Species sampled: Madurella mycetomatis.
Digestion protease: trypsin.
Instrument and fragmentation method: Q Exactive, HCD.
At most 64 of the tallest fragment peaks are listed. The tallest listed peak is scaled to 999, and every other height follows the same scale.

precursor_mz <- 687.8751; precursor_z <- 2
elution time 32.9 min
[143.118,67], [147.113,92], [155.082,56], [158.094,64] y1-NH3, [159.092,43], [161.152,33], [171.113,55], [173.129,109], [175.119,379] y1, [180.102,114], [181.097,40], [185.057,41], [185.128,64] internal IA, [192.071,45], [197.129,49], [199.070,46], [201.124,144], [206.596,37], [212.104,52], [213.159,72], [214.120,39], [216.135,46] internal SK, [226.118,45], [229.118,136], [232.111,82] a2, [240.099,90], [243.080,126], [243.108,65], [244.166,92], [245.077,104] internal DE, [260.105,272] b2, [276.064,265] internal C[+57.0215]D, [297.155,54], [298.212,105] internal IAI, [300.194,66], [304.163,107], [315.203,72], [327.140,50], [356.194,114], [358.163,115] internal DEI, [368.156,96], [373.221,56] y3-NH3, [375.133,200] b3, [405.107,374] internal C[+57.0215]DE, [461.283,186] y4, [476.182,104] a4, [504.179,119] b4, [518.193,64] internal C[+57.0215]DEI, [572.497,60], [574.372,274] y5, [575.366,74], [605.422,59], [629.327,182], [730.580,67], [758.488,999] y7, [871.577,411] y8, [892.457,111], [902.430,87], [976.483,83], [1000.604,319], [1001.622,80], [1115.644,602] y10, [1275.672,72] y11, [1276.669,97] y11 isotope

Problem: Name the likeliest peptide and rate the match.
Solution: {"VC[+57.0215]DEIAIIASKR": "99%"}

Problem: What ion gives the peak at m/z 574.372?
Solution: m/z 574.372 is due to y5, that is, the last 5 residues (IASKR), charge 1+.

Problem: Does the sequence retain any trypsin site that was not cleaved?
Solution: Missed cleavages: 1; C-terminal to K11.

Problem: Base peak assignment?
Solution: That peak, m/z 758.488, is y7: the last 7 residues (AIIASKR), charge 1+.